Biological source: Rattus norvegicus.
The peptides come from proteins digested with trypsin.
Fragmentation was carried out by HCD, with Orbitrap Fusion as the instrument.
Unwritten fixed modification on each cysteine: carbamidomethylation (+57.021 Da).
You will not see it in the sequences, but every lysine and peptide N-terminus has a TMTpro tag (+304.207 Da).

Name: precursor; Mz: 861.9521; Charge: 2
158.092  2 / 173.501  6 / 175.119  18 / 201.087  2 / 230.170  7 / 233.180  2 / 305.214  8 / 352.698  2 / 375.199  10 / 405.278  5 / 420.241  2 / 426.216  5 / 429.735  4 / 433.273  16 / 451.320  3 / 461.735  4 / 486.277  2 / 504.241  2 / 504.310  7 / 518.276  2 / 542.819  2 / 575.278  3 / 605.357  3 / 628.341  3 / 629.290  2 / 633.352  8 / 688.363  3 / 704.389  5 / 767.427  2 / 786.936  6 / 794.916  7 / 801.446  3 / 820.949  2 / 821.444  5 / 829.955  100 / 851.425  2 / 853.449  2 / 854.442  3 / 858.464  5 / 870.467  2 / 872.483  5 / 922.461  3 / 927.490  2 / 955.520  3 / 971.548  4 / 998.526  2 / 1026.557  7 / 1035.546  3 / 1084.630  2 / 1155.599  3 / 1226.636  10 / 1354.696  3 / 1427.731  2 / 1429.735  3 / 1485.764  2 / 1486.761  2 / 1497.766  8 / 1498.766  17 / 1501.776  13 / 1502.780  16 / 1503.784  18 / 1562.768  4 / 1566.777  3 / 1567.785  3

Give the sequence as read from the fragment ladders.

The precursor appears at m/z 861.9521 with charge 2+; its neutral mass is 1721.890 Da.

y series read C-terminus first; origin at water plus a proton (19.018):
y1 175.119: +156.101 = R
y3 375.199: +200.080 = a gap (could be A + E, in either order)
y4 504.241: +129.042 = E
y5 575.278: +71.037 = A
y6 688.363: +113.085 = L/I
y7 801.446: +113.083 = L/I
y8 872.483: +71.037 = A
Difference between MH+ and the last y ion: 850.41 = residues not identified by this step

With a proton (1.007) as the starting point, the b ladder from the N-terminus reads:
b1 433.273: +432.266 = Q with the terminal +304.21
b2 504.310: +71.037 = A
b3 633.352: +129.042 = E
b4 704.389: +71.037 = A
b5 851.425: +147.036 = M(+15.99)
b6 922.461: +71.036 = A
b7 1035.546: +113.085 = L/I

These singly charged ions give only part of the sequence: QAEAM(ox)ALLAE(200.080 Da)R. L = Leu or Ile.

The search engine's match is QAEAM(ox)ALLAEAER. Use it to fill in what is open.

AE accounts for the 200.080 gap (calc. 200.080).
Peptide mass: 1721.894 Da (calculated).

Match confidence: near certain, 99%
Interpreted peaks:
mz,ion
158.092,y1-17
175.119,y1
305.214,intact tag
375.199,y3
405.278,a1
433.273,b1
504.241,y4
504.310,b2
575.278,y5
605.357,a3
633.352,b3
688.363,y6
704.389,b4
801.446,y7
829.955,p-64^2
851.425,b5
853.449,p-17^2
858.464,b6-64
872.483,y8
922.461,b6
955.520,y9-64
971.548,b7-64
1026.557,y10-64
1035.546,b7
1084.630,b8-64
1155.599,y11-64
1226.636,y12-64